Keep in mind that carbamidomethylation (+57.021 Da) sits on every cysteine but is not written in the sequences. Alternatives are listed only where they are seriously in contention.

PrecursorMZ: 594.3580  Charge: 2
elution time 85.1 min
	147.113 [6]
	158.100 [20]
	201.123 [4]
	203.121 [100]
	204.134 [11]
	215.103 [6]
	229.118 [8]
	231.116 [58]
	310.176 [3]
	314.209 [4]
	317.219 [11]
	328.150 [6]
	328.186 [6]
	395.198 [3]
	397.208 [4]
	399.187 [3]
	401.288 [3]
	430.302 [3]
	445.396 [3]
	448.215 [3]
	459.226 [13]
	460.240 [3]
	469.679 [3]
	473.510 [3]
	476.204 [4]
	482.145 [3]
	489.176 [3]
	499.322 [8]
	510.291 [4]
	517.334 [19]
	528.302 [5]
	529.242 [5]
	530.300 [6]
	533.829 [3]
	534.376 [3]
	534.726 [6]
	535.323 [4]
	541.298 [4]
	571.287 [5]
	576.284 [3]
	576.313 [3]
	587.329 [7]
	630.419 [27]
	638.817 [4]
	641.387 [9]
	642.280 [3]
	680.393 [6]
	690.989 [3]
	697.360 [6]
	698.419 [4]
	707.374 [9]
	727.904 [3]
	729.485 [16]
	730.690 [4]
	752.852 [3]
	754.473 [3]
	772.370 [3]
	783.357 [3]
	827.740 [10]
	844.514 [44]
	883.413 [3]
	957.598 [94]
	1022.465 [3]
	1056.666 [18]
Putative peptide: MVLDVISLLGK (confidence 99%)
Mods: none
Mass error: +1.6 ppm
Share of listed intensity explained: 69%
Protein match: Serine/threonine-protein phosphatase T (TGME49_312200, A0A125YH76)
Protein positions: 263-273
Organism: Toxoplasma gondii
Neutral mass: 1186.701 Da
Order not fixed by the main ion series: none
Peak annotations: 147.113 y1 | 204.134 y2 | 317.219 y3 | 430.302 y4 | 517.334 y5 | 630.419 y6 | 729.485 y7 | 844.514 y8 | 957.598 y9 | 1056.666 y10 | 231.116 b2 | 459.226 b4 | 499.322 y5-H2O | 203.121 a2 | 201.123 int. IS | 215.103 int. DV | 229.118 int. LD | 314.209 int. ISL | 328.186 int. VLD

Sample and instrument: Sample source (organism): Toxoplasma gondii ME49. Recorded for this sample: extract: streptavidin enrichment of biotinylated proteins, in-gel tryptic digest. Protein digestion was performed with trypsin.